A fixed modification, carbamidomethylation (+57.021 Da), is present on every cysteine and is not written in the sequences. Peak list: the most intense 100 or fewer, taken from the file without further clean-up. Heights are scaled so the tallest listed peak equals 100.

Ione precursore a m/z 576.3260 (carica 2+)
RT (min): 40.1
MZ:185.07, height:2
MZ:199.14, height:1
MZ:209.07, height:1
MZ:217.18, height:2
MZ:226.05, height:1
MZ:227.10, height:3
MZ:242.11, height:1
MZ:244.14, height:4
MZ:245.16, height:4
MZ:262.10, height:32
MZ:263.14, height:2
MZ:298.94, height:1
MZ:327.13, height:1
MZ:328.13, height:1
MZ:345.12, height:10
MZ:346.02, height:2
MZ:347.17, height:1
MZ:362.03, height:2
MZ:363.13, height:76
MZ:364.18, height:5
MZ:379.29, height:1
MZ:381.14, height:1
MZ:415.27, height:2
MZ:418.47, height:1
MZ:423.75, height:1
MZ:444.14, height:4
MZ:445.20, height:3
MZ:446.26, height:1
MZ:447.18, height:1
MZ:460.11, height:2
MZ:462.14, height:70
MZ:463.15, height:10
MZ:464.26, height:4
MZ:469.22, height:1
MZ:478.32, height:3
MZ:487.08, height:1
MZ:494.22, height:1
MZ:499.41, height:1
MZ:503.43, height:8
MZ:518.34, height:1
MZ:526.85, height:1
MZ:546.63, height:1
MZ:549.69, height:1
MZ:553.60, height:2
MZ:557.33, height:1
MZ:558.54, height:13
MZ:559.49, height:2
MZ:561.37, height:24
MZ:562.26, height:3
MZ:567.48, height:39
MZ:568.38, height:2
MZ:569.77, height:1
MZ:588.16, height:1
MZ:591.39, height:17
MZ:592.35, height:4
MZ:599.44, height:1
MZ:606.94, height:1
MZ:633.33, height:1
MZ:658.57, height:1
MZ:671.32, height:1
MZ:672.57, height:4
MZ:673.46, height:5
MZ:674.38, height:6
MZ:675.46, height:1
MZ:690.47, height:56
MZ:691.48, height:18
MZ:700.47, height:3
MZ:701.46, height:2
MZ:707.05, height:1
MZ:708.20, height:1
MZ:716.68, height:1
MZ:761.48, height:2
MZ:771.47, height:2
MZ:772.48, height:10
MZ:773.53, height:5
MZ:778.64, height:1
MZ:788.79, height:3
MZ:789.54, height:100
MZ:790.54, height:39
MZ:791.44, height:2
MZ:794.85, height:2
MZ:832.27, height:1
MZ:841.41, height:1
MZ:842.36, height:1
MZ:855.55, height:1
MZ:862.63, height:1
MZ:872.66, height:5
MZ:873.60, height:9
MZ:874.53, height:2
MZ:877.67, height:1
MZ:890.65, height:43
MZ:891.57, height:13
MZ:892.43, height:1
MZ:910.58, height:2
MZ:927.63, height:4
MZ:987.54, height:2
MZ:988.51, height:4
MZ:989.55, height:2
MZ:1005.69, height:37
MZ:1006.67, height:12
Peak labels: 262.10 y2; 363.13 y3; 462.14 y4; 561.37 y5; 674.38 y6; 478.32 b4; 591.39 b5; 690.47 b6; 789.54 b7; 890.65 b8; 1005.69 b9; 244.14 y2-18; 245.16 y2-17; 345.12 y3-18; 672.57 b6-18; 673.46 b6-17; 771.47 b7-18; 772.48 b7-17; 872.66 b8-18; 873.60 b8-17; 988.51 b9-17; 503.43 b9^2 or y9-18^2; 567.48 precursor-18^2; 364.18 y3 iso1; 463.15 y4 iso1; 562.26 y5 iso1; 592.35 b5 iso1; 675.46 y6 iso1; 691.48 b6 iso1; 790.54 b7 iso1; 874.53 b8-17 iso1; 891.57 b8 iso1; 989.55 b9-17 iso1; 1006.67 b9 iso1
Peptide call: QLHVIVVTDQ
Confidence: 99%
Elemental formula: C51H86N14O16
Calculated mass: 1150.6346 Da
Intensity explained: 85%
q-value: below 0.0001
Neutral mass: 1150.637 Da

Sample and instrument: In terms of species, the sample is from Cutibacterium granulosum DSM 20700. Digestion protease: trypsin. Recorded with CID fragmentation (instrument: Orbitrap Fusion Lumos). Fragment masses are of low resolution, good to about 0.5 m/z.